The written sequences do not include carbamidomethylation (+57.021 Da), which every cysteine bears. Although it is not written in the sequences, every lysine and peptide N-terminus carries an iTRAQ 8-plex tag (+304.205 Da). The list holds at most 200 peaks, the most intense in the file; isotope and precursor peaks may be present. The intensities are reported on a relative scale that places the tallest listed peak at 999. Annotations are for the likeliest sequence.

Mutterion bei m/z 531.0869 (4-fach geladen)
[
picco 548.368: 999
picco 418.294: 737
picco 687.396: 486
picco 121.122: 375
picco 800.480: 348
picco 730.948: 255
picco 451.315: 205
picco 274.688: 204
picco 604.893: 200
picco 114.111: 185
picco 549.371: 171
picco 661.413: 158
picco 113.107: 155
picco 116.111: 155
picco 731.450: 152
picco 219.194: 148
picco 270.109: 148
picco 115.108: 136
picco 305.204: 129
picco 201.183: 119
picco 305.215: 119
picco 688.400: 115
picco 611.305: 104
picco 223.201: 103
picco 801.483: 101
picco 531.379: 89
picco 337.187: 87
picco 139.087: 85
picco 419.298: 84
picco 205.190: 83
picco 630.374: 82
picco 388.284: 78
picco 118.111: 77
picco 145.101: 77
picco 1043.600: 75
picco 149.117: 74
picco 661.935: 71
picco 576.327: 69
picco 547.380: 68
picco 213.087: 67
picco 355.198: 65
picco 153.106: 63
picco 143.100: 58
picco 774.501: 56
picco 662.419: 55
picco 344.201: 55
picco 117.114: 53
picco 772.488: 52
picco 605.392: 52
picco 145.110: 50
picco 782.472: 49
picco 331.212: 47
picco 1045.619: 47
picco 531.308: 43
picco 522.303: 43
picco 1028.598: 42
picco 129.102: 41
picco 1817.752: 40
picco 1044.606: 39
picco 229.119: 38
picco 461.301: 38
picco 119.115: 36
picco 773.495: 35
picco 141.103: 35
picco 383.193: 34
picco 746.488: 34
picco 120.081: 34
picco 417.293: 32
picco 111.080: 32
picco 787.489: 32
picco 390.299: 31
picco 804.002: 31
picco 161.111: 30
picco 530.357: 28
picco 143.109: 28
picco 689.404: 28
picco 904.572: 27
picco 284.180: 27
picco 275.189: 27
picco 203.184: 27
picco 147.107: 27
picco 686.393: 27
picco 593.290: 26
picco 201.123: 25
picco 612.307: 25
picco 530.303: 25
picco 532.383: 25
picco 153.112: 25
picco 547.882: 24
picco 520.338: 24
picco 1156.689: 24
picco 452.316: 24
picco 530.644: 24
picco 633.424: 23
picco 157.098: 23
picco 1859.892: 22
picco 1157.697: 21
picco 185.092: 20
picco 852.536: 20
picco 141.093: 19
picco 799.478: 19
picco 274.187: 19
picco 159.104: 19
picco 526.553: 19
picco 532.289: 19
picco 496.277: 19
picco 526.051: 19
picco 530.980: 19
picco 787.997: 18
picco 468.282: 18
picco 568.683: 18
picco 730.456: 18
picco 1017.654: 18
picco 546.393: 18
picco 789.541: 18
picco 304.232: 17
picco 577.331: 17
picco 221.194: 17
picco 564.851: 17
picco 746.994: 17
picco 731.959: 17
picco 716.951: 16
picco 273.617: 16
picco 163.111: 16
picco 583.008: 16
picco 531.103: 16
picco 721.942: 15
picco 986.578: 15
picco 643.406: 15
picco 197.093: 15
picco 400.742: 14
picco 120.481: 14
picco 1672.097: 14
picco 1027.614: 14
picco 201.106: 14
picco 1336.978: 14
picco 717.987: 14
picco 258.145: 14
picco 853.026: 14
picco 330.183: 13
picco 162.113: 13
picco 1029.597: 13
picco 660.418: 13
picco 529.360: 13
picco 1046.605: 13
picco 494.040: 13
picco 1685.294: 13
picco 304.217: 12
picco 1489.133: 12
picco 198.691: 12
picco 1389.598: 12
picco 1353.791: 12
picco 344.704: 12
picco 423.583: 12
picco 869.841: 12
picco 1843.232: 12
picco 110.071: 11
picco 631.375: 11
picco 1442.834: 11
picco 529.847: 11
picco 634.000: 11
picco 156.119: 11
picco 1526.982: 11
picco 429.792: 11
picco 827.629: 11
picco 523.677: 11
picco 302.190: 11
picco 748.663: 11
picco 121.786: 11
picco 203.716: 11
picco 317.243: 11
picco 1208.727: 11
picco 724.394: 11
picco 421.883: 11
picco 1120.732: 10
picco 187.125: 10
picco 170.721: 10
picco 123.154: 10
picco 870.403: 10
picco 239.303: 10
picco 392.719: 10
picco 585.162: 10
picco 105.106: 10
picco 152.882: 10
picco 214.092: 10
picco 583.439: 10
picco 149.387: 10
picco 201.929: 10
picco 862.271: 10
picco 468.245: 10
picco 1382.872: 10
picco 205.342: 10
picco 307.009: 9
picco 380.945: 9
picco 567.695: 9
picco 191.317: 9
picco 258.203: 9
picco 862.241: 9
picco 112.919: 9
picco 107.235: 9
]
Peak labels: 548.368 is y2, 418.294 is b1, 687.396 is b4, 121.122 is reporter, 800.480 is b5, 730.948 is b8(2+), 451.315 is y1, 274.688 is y2(2+), 604.893 is y5(2+), 114.111 is reporter, 549.371 is y2 iso1, 661.413 is int(LDK), 113.107 is reporter, 116.111 is reporter, 731.450 is b8(2+) iso1, 270.109 is int(PDG), 115.108 is reporter, 305.215 is whole tag, 688.400 is b4 iso1, 611.305 is int(PDGLLD), 801.483 is b5 iso1, 419.298 is b1 iso1, 630.374 is b3, 118.111 is reporter, 547.380 is y4(2+), 213.087 is int(PD), 774.501 is int(LLDK), 662.419 is int(LDK) iso1, 117.114 is reporter, 772.488 is a5, 605.392 is y5(2+) iso1, 782.472 is b5-H2O, 1028.598 is b7, 229.119 is int(LD), 119.115 is reporter, 773.495 is a5 iso1, 383.193 is int(PDGL), 746.488 is y8(2+), 787.489 is b9(2+), 390.299 is a1, 804.002 is y9(2+), 530.357 is y2-H2O, 689.404 is b4 iso2, 275.189 is y2(2+) iso1, 201.123 is int(LD-CO), 612.307 is int(PDGLLD) iso1, 547.882 is y4(2+) iso1, 452.316 is y1 iso1, 185.092 is int(PD-CO), 852.536 is y10(2+), 496.277 is int(PDGLL), 787.997 is b9(2+) iso1, 568.683 is y10(3+), 546.393 is int(KL), 746.994 is y8(2+) iso1, 731.959 is b8(2+) iso2, 721.942 is b8-H2O(2+), 853.026 is y10(2+) iso1, 1029.597 is b7 iso1, 631.375 is b3 iso1, 214.092 is int(PD) iso1
Possible sequences:
1) LPDGLLDKLPK (99%)
Modifications: only the fixed ones
Molecular formula: C77[13C]21H169N22[15N]3O25
Error: -7.2 ppm
Backbone bonds with an ion: 10 of 10
Neutral mass: 2120.318 Da
Order not fixed by the main ion series: none

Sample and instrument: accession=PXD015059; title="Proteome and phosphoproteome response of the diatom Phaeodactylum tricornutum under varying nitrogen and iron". Sample source (organism): Phaeodactylum tricornutum. Conditions of this sample: material: cells; fraction: fraction 1. The measurements were made on LTQ Orbitrap Velos.